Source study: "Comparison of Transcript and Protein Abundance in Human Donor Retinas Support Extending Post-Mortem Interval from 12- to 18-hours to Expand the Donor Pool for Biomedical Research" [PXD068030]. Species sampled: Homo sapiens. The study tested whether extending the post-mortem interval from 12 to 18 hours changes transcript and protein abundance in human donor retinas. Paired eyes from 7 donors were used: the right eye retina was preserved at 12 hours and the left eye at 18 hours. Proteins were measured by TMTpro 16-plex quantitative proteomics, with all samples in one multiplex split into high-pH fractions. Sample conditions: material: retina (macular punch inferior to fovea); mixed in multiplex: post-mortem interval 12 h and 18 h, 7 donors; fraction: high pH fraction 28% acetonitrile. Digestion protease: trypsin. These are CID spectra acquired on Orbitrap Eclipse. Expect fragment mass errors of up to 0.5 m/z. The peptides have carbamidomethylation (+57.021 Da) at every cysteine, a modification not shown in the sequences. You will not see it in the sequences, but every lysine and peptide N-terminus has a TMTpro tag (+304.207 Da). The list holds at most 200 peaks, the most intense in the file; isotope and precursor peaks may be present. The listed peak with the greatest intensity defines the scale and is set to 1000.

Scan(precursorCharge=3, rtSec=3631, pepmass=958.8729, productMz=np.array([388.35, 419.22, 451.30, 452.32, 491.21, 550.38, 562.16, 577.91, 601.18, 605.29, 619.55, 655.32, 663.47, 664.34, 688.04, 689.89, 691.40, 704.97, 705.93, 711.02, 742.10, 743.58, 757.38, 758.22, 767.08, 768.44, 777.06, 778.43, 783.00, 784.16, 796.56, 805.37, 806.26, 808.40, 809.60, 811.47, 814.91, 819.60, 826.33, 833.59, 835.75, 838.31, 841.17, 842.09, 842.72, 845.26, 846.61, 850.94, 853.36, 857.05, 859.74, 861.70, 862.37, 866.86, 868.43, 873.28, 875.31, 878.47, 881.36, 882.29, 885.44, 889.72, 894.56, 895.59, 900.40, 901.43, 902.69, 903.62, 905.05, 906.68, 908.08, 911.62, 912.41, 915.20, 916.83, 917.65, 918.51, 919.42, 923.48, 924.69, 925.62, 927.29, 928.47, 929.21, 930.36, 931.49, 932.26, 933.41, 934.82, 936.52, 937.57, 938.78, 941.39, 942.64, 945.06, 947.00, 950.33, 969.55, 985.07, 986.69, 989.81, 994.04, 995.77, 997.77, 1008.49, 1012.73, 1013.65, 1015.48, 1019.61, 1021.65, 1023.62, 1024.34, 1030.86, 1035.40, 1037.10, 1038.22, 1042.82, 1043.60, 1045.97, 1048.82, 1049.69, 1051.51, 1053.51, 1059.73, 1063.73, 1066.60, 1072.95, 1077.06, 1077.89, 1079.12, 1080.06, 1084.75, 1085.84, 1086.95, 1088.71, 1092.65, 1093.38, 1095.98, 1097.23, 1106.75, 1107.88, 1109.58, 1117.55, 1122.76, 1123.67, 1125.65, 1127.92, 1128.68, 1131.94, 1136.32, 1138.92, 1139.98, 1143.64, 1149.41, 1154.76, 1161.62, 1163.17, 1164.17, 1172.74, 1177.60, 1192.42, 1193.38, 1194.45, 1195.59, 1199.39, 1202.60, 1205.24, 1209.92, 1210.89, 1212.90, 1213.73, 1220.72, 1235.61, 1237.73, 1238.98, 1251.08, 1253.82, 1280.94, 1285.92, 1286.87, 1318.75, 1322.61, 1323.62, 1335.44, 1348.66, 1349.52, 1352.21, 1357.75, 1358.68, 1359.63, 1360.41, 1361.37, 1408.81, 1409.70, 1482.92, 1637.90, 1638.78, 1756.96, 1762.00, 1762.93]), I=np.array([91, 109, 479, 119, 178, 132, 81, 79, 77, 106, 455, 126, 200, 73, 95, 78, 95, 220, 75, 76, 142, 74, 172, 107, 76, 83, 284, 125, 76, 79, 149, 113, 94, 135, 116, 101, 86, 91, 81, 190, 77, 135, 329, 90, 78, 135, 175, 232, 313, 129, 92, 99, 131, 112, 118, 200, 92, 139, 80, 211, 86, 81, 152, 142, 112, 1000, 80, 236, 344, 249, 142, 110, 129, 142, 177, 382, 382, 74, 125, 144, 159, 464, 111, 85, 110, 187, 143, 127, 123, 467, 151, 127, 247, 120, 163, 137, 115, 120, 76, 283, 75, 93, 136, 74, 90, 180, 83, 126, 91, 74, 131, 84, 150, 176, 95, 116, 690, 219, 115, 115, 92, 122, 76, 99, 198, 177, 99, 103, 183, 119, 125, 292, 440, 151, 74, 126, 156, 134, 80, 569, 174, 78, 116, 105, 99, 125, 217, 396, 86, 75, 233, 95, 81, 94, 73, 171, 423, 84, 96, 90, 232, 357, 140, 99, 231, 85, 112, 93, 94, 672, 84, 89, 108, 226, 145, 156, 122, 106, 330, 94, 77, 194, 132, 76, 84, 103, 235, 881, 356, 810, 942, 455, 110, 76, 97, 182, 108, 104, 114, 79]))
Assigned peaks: b16++ at 1212.90, b14++ at 1106.75, y1+ at 451.30, b6++ at 619.55, b15++ at 1163.17, b11++ at 905.05, b10++ at 841.17, b9++ at 777.06, y5+ at 906.68, b6+ at 1237.73, y3+ at 663.47, y8+ at 1322.61, y11+ at 1637.90, b2+ at 491.21, y6+ at 1066.60, y2+ at 550.38, y8+ isotope at 1323.62, y13++ at 1092.65, y4+ at 778.43, y1+ isotope at 452.32, b5+ at 805.37, y11+ isotope at 1638.78, b4+ at 691.40, y14++ at 1149.41, y11++ at 819.60, b12++ at 985.07, y3+ isotope at 664.34
Candidate peptides:
- ADSINKPFAQQCQDLVK (99%)
Mods: only the fixed ones; Monoisotopic mass: 2873.5891 Da; Intensity explained: 18%; Cleavages seen: 13 of 16; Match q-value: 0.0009; Source protein: Sphingomyelin phosphodiesterase 4 (SMPD4, Q9NXE4); Protein positions: 57-73; Protein's organism: Homo sapiens; Observed mass: 2873.597 Da